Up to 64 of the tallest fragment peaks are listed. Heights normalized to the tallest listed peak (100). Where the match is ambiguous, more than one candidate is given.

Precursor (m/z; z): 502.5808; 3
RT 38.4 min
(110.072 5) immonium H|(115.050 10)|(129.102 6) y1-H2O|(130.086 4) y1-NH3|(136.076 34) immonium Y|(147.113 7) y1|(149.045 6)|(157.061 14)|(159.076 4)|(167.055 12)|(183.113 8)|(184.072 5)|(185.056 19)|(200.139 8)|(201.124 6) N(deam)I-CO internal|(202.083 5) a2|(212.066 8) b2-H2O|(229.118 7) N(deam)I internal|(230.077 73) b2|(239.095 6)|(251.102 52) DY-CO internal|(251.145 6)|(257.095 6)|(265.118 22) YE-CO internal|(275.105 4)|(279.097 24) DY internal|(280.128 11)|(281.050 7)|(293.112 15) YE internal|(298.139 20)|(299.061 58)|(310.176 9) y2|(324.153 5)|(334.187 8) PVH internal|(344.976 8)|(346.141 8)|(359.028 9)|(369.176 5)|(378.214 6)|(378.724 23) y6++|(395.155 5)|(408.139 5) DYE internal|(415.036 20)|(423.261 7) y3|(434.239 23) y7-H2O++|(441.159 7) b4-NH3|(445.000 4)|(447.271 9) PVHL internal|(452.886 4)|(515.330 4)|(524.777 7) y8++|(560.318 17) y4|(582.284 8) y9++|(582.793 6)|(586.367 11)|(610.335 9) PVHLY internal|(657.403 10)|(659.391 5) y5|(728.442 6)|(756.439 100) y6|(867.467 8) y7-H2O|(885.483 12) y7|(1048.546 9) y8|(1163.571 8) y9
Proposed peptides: {"NN(deam)IDYEPVHLYK": 0.75, "N(deam)NIDYEPVHLYK": 0.25}
Positional isomers that this scan does not fully resolve.
Protein: 5'-nucleotidase domain-containing protein 3 (NT5DC3, Q86UY8)

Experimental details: Organism: Homo sapiens. The digestion used trypsin. Fragmentation | HCD.